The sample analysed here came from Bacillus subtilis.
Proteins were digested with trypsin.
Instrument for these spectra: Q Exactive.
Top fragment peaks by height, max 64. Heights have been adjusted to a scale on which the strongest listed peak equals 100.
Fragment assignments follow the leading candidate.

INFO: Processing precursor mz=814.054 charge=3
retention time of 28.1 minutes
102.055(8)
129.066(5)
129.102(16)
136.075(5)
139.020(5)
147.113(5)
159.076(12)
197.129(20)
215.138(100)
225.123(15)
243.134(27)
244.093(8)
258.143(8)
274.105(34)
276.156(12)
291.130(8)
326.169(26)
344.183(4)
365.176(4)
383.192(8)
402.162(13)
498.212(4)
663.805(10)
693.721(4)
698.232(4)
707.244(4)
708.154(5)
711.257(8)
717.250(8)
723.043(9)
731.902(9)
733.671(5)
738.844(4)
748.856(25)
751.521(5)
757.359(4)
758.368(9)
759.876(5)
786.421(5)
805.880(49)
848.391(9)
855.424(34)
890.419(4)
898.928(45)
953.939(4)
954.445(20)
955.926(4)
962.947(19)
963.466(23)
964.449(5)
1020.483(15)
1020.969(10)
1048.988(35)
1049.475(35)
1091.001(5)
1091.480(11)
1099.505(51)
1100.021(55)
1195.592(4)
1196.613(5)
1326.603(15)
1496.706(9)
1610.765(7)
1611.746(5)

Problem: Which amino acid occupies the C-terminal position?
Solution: K (lysine).

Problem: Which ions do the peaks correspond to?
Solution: a2 at 215.14, y20 2+ at 1099.51, y14 2+ at 805.88, y16 2+ at 898.93, y19 2+ at 1048.99, y15 2+ at 855.42, b2 at 243.13, b3-H2O at 326.17, y13 2+ at 748.86, y17-NH3 2+ at 954.45, y17 2+ at 962.95, y1-H2O at 129.10, y11 at 1326.60, y18 2+ at 1020.48, b2-H2O at 225.12, internal-TGDQ at 402.16, y2 at 276.16, internal-TG at 159.08, y11 2+ at 663.81, y13 at 1496.71, y2-H2O at 258.14, b4-H2O at 383.19, a1 at 102.06, internal-DQ at 244.09, y14 at 1610.77, y1 at 147.11, immonium Y at 136.08, y20-NH3 2+ at 1091.00, y16-NH3 2+ at 890.42, b5-H2O at 498.21, b3 at 344.18

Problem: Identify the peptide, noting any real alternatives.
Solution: EITGDQSVNGITYVDRETGEEK, 0.99

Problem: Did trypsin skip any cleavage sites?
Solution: The count is 1, after R16.

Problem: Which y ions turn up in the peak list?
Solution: y1, y2, y11, y13, y14, y15, y16, y17, y18, y19 and y20.

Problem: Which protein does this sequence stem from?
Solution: NADH dehydrogenase (ahpF, P42974), residues 408 to 429.

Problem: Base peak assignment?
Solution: The annotation at m/z 215.138 is a2, which stands for the first 2 residues (EI), charge 1+, minus CO.